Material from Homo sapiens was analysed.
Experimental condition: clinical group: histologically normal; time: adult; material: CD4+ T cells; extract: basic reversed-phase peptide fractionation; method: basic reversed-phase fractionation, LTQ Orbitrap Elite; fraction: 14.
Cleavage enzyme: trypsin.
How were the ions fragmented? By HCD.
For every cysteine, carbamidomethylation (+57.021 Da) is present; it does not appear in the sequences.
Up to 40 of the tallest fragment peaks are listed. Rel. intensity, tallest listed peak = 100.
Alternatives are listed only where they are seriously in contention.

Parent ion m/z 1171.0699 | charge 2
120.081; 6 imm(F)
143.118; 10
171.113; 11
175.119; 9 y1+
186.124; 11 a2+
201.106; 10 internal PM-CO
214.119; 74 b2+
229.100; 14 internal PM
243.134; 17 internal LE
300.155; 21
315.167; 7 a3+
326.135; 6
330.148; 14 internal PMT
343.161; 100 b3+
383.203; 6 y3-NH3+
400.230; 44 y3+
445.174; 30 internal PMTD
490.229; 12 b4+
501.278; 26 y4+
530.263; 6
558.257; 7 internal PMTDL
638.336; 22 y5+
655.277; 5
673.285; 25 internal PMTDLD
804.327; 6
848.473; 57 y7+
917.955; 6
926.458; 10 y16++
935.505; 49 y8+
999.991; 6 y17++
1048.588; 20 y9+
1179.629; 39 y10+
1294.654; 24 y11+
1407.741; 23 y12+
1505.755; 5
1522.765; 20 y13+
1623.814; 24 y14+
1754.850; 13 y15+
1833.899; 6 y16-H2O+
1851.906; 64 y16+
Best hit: [+43.0058]-GLEFPMTDLDMLSPIHTPQR
P(correct): 99%
Mods: carbamylation on the N-terminus | Molecular formula: C102H161N27O32S2 | Calculated mass: 2340.1242 Da | Error: +0.4 ppm | Intensity explained: 91% | Backbone bonds with an ion: 16 of 19 | Protein match: Target of Myb1 membrane trafficking protein (TOM1, O60784) | Protein positions: 148-167 | Taxon: Homo sapiens | Neutral mass: 2340.125 Da | Residues the ladder does not order: G1-L2, P14-I15, P18-Q19